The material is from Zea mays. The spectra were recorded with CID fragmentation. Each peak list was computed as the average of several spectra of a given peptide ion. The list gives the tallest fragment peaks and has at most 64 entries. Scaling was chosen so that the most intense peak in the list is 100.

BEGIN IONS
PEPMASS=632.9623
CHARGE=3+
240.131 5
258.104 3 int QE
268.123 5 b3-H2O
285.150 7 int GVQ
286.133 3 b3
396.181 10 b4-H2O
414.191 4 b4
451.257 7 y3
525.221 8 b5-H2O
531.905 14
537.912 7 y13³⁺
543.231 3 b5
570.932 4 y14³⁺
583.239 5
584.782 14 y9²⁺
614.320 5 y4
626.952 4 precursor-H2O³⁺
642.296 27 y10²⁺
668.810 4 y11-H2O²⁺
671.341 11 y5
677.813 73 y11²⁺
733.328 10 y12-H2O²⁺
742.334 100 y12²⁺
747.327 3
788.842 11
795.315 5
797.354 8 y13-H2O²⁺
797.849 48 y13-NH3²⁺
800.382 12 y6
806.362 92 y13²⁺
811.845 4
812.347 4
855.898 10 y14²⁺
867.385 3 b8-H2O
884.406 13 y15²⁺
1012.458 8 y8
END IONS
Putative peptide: EGVQEADRPDEGYYIR [99%]
Formula: C81H121N23O30; Share of listed intensity explained: 91%